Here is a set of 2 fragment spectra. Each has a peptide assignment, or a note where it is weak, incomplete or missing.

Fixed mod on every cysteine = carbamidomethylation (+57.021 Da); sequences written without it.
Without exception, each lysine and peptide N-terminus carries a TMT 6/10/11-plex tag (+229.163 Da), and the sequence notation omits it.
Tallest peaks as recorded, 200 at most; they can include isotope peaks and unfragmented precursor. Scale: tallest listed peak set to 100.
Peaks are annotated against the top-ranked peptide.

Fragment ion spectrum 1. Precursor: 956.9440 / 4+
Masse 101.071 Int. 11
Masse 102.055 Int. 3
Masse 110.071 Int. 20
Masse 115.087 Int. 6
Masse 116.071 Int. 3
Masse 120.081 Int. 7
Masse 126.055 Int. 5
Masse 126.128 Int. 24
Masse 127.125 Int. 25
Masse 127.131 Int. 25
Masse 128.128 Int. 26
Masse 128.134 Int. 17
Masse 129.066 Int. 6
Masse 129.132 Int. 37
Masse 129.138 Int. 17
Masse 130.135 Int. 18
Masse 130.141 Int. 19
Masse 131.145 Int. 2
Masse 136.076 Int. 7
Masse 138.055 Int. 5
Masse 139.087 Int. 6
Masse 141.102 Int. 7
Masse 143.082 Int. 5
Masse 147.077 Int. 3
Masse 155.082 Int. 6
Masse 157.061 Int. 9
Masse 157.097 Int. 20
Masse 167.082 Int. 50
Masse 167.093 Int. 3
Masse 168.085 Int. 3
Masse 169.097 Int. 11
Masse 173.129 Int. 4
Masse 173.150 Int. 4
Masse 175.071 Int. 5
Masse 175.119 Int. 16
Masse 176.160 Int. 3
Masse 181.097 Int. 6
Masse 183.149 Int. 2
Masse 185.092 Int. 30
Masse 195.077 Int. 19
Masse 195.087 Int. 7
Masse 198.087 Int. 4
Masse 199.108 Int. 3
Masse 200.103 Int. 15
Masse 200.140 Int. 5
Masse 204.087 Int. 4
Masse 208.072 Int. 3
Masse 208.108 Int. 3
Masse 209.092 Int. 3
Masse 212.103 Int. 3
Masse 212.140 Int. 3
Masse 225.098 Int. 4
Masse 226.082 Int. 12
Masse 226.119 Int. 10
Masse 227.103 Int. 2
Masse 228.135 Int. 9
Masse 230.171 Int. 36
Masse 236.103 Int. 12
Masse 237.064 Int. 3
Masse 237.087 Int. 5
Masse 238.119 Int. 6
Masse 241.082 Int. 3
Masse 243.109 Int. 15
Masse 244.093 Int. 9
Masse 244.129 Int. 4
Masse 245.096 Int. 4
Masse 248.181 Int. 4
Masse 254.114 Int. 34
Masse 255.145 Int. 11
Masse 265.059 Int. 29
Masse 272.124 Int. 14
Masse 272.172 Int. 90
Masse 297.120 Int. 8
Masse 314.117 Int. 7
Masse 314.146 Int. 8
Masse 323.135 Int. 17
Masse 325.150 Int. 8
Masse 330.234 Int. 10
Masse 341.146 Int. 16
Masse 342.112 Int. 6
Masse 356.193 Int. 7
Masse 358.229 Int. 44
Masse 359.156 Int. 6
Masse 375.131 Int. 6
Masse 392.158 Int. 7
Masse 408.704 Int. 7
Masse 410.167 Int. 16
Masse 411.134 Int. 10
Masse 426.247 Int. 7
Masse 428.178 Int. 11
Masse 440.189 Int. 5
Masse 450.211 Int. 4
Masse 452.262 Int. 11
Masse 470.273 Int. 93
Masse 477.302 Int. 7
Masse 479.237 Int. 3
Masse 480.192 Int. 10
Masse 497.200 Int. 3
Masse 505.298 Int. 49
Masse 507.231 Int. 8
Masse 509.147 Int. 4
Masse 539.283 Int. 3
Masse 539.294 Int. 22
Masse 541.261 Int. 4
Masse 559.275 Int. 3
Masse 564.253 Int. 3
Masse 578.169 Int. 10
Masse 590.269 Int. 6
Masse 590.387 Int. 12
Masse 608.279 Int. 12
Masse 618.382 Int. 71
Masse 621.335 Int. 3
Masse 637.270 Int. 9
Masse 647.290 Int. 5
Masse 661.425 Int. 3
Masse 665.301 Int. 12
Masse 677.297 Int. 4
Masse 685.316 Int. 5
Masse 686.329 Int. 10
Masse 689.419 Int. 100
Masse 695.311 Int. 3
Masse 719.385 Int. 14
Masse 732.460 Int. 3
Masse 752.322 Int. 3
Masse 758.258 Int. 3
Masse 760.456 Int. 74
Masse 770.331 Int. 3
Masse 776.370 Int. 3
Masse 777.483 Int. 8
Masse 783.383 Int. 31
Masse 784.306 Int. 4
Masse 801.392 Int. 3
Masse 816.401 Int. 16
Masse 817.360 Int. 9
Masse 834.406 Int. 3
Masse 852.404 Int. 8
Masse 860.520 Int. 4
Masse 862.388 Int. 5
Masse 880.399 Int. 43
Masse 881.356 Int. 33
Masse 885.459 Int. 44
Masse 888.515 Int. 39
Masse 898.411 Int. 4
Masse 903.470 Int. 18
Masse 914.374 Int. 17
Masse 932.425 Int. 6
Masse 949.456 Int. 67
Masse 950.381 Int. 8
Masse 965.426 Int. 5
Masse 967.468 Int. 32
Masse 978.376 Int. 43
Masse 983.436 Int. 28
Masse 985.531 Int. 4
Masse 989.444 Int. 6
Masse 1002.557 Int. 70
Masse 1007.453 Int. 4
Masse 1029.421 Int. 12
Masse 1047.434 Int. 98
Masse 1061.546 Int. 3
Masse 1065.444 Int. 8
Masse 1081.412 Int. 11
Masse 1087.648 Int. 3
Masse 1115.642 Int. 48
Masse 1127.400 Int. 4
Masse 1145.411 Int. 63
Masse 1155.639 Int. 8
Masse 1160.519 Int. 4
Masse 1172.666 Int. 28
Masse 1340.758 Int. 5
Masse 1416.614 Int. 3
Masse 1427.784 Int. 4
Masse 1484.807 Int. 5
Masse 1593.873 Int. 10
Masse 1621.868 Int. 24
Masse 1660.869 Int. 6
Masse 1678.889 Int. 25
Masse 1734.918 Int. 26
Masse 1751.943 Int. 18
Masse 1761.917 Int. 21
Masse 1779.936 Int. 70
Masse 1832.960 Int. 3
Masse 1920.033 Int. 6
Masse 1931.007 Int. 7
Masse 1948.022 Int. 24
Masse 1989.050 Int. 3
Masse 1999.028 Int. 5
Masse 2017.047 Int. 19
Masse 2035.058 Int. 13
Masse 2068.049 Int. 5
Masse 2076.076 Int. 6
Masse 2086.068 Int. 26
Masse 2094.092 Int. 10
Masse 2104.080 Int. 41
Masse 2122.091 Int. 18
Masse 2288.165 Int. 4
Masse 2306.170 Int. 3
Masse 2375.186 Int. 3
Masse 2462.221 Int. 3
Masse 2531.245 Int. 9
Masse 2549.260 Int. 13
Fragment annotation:
175.119	y1 +R
272.172	y2 +P
470.273	y4 +PT
637.270	y5 +S[+79.9663]
784.306	y6 +M[+15.9949]
881.356	y7 +P
1145.411	y9 +PS[+79.9663]
358.229	b1 +Q
505.298	b2 +F
618.382	b3 +I
689.419	b4 +A
760.456	b5 +A
888.515	b6 +Q
1002.557	b7 +N
1115.642	b8 +L
1172.666	b9 +G
1340.758	b11 +PA
1427.784	b12 +S
1484.807	b13 +G
1621.868	b14 +H
1678.889	b15 +G
1779.936	b16 +T
1948.022	b18 +PA
2035.058	b19 +S
2122.091	b20 +S
1061.546	b20^2
2306.170	b22 +PS
255.145	y2-NH3
356.193	y3-NH3
452.262	y4-H2O
539.294	y5-H3PO4
686.329	y6-H3PO4
783.383	y7-H3PO4
817.360	y7-CH4SO
950.381	y8-H3PO4
1047.434	y9-H3PO4
1081.412	y9-CH4SO
1127.400	y9-H2O
1160.519	y10-H3PO4
985.531	b7-NH3
1155.639	b9-NH3
1660.869	b15-H2O
1761.917	b16-H2O
1931.007	b18-NH3
2017.047	b19-H2O
2104.080	b20-H2O
2288.165	b22-H2O
2375.186	b23-H2O
2462.221	b24-H2O
2549.260	b25-H2O
330.234	a1
477.302	a2
590.387	a3
661.425	a4
732.460	a5
860.520	a6
1087.648	a8
1593.873	a14
1751.943	a16
1920.033	a18
2094.092	a20
115.087	internal AA-CO
141.102	internal PA-CO
143.082	internal AA
147.077	internal SS-CO
155.082	internal GP
157.061	internal SS-H2O
157.097	internal SP-CO
167.082	internal SP-H2O
167.093	internal GH-CO
169.097	internal PA
175.071	internal SS
181.097	internal TP-H2O
185.092	internal SP
195.087	internal GH
199.108	internal TP
200.103	internal AQ
200.140	internal NL-CO
226.119	internal GPA
228.135	internal NL
237.064	internal PS[+79.9663]-CO
243.109	internal QN
245.096	internal PM[+15.9949]
254.114	internal SSP-H2O
265.059	internal PS[+79.9663]
272.124	internal SSP
314.146	internal AQN
359.156	internal SSPS
450.211	internal PASGH
507.231	internal PASGHG
509.147	internal PS[+79.9663]PM[+15.9949]
559.275	internal PSSSSL
101.071	immonium Q
110.071	immonium H
120.081	immonium F
230.171	whole tag
126.128	reporter ion
127.125	reporter ion
127.131	reporter ion
128.128	reporter ion
128.134	reporter ion
129.132	reporter ion
129.138	reporter ion
130.135	reporter ion
130.141	reporter ion
131.145	reporter ion
168.085	internal SP-H2O M+1
Suggested sequence: QFIAAQNLGPASGHGTPASSPSSSSLPS[+79.9663]PM[+15.9949]S[+79.9663]PTPR
Reliability: 90%
Mods: phosphorylation on S28, oxidation on M30 and phosphorylation on S31
Theoretical neutral mass: 3823.7481 Da
Mass error: -0.3 ppm
Matched intensity: 71%
Protein's organism: Homo sapiens
Neutral mass: 3823.747 Da
Residues the ladder does not order: P10-A11, P17-A18, P21-S22, S23-L26, P27-S28, P32-T33

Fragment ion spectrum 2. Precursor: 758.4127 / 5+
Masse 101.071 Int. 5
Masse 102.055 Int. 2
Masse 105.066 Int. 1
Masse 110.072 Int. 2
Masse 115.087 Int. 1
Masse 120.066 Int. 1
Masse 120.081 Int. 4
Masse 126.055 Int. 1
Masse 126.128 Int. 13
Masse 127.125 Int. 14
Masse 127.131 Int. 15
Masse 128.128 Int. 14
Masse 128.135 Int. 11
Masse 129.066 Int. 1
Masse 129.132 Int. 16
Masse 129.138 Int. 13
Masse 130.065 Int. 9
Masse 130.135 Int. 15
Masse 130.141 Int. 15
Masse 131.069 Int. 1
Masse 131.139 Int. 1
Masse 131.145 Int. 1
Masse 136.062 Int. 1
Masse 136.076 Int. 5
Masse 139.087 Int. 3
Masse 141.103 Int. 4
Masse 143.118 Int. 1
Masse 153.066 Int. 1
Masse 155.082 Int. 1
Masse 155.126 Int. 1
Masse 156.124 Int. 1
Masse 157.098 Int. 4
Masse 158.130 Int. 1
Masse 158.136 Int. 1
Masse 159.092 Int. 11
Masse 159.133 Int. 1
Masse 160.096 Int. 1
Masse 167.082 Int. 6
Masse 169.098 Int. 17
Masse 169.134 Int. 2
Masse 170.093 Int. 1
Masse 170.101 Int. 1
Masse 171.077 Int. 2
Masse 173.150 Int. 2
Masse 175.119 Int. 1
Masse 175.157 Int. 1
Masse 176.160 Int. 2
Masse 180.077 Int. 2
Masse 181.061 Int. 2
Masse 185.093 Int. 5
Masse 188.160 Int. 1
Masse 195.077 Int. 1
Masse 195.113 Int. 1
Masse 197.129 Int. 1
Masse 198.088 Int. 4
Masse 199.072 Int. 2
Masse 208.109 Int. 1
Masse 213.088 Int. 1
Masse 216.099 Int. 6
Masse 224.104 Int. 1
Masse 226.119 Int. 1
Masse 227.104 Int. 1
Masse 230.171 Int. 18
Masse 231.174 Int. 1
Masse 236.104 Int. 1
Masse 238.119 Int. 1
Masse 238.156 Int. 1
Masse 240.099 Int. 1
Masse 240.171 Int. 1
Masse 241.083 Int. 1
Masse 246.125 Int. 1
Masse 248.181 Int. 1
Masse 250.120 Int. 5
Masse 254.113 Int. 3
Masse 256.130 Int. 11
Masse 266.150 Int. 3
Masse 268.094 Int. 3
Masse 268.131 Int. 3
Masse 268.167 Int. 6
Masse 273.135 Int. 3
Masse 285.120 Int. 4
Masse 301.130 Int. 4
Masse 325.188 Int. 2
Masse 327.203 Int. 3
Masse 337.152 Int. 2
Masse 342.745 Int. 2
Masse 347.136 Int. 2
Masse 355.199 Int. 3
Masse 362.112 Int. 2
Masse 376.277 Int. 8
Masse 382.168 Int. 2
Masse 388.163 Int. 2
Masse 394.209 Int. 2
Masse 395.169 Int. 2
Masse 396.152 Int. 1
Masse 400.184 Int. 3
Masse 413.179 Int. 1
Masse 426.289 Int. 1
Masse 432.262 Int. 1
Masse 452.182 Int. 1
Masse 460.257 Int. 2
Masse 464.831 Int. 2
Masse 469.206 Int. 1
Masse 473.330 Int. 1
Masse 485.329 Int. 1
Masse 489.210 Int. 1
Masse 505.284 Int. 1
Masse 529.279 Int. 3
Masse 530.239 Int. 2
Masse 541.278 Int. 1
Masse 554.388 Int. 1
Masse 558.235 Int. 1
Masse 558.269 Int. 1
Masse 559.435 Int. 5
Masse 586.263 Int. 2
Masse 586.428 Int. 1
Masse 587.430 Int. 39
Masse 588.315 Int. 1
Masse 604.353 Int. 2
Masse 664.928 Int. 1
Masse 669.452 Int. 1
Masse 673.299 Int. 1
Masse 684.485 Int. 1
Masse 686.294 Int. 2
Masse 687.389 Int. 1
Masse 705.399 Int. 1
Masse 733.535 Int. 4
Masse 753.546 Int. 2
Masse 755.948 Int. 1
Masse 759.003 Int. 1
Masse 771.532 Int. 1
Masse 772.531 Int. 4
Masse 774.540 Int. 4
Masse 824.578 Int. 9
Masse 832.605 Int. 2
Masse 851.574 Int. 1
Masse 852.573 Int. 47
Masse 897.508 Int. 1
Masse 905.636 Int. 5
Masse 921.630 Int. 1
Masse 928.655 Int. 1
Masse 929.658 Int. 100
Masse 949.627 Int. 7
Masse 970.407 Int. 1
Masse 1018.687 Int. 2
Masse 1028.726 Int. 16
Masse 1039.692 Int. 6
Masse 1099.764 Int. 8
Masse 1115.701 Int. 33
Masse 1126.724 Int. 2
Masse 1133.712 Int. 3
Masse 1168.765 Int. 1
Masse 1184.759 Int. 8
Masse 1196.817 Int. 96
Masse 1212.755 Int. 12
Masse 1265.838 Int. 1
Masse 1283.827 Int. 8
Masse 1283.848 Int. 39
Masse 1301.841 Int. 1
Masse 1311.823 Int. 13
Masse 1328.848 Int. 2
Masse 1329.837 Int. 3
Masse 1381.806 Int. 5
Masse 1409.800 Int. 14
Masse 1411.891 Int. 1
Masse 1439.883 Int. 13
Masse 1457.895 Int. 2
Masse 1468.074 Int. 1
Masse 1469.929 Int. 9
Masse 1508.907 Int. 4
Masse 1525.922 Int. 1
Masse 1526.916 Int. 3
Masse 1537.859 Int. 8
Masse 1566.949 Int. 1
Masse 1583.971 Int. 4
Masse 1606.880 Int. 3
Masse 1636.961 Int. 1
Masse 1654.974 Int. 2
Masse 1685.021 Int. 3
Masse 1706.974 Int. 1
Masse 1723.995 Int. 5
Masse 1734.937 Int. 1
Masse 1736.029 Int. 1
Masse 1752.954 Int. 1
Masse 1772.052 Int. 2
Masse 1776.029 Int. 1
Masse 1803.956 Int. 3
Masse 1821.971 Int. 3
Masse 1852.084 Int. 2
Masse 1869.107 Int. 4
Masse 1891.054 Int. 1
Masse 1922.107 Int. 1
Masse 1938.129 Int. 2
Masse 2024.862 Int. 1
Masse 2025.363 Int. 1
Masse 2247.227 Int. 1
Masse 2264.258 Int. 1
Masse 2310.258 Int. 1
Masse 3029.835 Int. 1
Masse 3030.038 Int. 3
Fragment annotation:
376.277	y1 +K
733.535	y2 +K
832.605	y3 +V
929.658	y4 +P
1028.726	y5 +V
1099.764	y6 +A
1196.817	y7 +P
1283.848	y8 +S
1469.929	y9 +W
1583.971	y10 +N
1685.021	y11 +T
1772.052	y12 +S
1869.107	y13 +P
587.430	b1 +K
684.485	b2 +P
342.745	b2^2
852.573	b4 +PA
949.627	b5 +P
1409.800	b9
705.399	b9^2
1537.859	b10 +Q
1752.954	b12 +SQ
1265.838	y8-H2O
1566.949	y10-NH3
1852.084	y13-NH3
1938.129	y14-H3PO4
1115.701	b7-H3PO4
1212.755	b8-H3PO4
1311.823	b9-H3PO4
1439.883	b10-H3PO4
1526.916	b11-H3PO4
1606.880	b11-H2O
1654.974	b12-H3PO4
1734.937	b12-H2O
1821.971	b13-H3PO4
559.435	a1
753.546	a3
824.578	a4
921.630	a5
1381.806	a9
141.103	internal PA-CO
157.098	internal PS-CO
167.082	internal PS-H2O
169.098	internal PA
169.134	internal PV-CO
185.093	internal PS
195.113	internal PP
197.129	internal PV
198.088	internal QS-H2O
216.099	internal QS
238.119	internal SPA-H2O
256.130	internal SPA
266.150	internal PPA
268.167	internal PAV
273.135	internal NW-CO
301.130	internal NW
325.188	internal PVQ
355.199	internal SPAV
362.112	internal PPS[+79.9663]
388.163	internal NWS
400.184	internal PSTN
460.257	internal PPAPP
489.210	internal STNW
554.388	internal PVK
558.235	internal PPS[+79.9663]PV
586.263	internal PSTNW
673.299	internal PSTNWS
686.294	internal PPS[+79.9663]PVQ
101.071	immonium Q
159.092	immonium W
230.171	whole tag
126.128	reporter ion
127.125	reporter ion
127.131	reporter ion
128.128	reporter ion
128.135	reporter ion
129.132	reporter ion
129.138	reporter ion
130.135	reporter ion
130.141	reporter ion
131.139	reporter ion
131.145	reporter ion
160.096	immonium W M+1
170.101	internal PA M+1
231.174	whole tag M+1
Suggested sequence: KPPAPPS[+79.9663]PVQSQS[+79.9663]PSTNWSPAVPVKK
Reliability: 65%
Alternative assignments: KPPAPPSPVQS[+79.9663]QS[+79.9663]PSTNWSPAVPVKK 30%
Protein's organism: Homo sapiens
Neutral mass: 3787.027 Da

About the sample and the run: The sample material stems from Homo sapiens. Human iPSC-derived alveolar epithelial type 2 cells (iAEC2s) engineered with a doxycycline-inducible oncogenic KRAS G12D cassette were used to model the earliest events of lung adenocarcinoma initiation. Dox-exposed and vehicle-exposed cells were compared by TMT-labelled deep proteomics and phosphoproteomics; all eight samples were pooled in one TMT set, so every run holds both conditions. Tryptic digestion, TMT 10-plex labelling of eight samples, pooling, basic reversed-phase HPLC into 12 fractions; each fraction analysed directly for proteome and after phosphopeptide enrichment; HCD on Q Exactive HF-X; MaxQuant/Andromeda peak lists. Proteins were cut into peptides with trypsin. Measurements were performed with Q Exactive HF-X as the instrument. Fragments with a clear isotope pattern were recalculated as singly charged ions.